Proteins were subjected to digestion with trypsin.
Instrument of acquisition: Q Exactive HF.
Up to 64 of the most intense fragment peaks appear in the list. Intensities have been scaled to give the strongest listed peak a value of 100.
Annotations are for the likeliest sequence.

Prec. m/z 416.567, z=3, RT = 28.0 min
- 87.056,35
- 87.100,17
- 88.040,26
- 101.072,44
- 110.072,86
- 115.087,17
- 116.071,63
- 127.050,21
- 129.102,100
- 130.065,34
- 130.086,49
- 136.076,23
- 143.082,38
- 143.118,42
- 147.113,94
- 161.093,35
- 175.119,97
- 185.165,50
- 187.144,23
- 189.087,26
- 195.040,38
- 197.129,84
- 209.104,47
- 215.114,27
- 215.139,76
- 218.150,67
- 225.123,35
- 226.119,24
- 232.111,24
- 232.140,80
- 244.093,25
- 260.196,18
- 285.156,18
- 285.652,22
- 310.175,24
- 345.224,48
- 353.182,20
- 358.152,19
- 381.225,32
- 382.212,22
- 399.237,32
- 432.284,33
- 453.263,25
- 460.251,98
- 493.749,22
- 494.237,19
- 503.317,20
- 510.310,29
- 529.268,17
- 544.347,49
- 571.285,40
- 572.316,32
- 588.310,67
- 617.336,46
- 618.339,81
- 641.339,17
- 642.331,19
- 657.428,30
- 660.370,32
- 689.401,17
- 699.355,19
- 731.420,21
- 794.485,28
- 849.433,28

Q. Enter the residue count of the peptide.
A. Peptide length = 12 residues.

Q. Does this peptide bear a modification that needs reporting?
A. No reportable modification.

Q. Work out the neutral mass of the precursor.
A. By the relation M = (m/z − 1.00728) × 3, M is 1246.679 Da.

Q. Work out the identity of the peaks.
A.
147.113  y1+
260.196  y2+
544.347  y5+
657.428  y6+
794.485  y7+
510.310  y9++
129.102  y1-H2O+
130.086  y1-NH3+
453.263  y8-NH3++
87.056  a1+
101.072  immonium Q
110.072  immonium H

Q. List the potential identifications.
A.
1) NGGPQHLGVQLK	0.99
Looks chimeric with: STAHC(+57.02)WATIAK/3 at m/z 415.87, with b2+ 189.087, y2+ 218.150, y4+ 432.284, y5+ 503.317, y6+ 689.401, y7+ 849.433